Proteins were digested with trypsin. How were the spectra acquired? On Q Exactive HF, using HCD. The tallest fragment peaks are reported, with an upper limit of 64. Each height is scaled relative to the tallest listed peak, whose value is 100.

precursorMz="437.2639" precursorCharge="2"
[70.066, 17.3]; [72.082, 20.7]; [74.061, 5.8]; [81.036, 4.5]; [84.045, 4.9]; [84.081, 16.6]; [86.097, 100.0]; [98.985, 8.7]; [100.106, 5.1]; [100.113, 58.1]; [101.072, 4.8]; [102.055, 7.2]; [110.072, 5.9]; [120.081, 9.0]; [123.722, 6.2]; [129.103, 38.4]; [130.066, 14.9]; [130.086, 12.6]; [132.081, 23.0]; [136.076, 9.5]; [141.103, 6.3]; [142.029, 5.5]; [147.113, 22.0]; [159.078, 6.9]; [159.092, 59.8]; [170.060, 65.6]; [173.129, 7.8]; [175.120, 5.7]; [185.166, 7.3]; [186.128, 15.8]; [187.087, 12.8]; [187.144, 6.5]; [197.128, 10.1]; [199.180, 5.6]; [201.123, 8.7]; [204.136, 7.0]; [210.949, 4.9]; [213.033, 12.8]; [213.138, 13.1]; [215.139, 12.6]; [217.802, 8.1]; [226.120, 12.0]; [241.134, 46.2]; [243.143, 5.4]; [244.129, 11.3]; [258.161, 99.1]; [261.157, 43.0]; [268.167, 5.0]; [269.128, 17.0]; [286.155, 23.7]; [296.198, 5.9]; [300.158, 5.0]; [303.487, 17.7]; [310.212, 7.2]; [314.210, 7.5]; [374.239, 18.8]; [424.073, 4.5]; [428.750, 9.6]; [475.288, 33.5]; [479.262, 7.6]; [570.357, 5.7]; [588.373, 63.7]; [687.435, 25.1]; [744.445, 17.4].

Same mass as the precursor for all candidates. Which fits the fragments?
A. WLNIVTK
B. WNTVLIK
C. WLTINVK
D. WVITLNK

D

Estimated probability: 99%
Peak labels: 72.08 [V immonium] | 74.06 [T immonium] | 84.08 [K-NH3 immonium] | 86.10 [L/I immonium] | 129.10 [y1-H2O] | 130.09 [y1-NH3] | 147.11 [y1] | 159.09 [W immonium] | 187.14 [int. IT-CO] | 197.13 [int. IT-H2O] | 215.14 [int. IT] | 243.14 [y2-H2O] | 244.13 [y2-NH3] | 258.16 [a2] | 261.16 [y2] | 286.16 [b2] | 296.20 [int. VIT-H2O] | 314.21 [int. VIT] | 374.24 [y3] | 428.75 [precursor-NH3++] | 475.29 [y4] | 570.36 [y5-H2O] | 588.37 [y5] | 687.44 [y6]